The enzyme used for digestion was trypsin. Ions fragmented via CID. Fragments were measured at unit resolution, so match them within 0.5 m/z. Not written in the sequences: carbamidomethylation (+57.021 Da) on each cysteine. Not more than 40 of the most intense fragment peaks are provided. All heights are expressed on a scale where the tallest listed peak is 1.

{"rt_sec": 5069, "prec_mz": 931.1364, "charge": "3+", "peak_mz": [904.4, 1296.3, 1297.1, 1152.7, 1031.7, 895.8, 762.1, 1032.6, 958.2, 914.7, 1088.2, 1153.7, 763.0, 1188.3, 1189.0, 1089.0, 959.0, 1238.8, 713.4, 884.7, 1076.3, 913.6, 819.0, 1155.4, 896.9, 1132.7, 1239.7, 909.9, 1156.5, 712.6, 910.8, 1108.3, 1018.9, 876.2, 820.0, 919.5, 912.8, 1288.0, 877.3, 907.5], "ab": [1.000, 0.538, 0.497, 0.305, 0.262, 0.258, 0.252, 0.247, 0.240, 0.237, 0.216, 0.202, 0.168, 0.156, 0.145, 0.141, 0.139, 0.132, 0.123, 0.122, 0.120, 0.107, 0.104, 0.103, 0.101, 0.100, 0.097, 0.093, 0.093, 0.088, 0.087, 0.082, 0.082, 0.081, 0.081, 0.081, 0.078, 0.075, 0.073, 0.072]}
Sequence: AQDTAELFFEDVRLPANALLGEENK selected as M+1
Estimated probability: 0.80
Alternatives: AQ[Deamidated]DTAELFFEDVRLPANALLGEENK, probability 0.10
Fragment ions under the best match: 1296.3 [y23^2]; 1152.7 [y20^2]; 1031.7 [y18^2]; 762.1 [b13^2]; 958.2 [y17^2]; 1088.2 [y19^2]; 1188.3 [y21^2]; 1238.8 [y22^2]; 713.4 [y13^2]; 884.7 [y16^2]; 1155.4 [y11]; 1156.5 [y11 iso1]; 1108.3 [b20^2]; 907.5 [y24^3]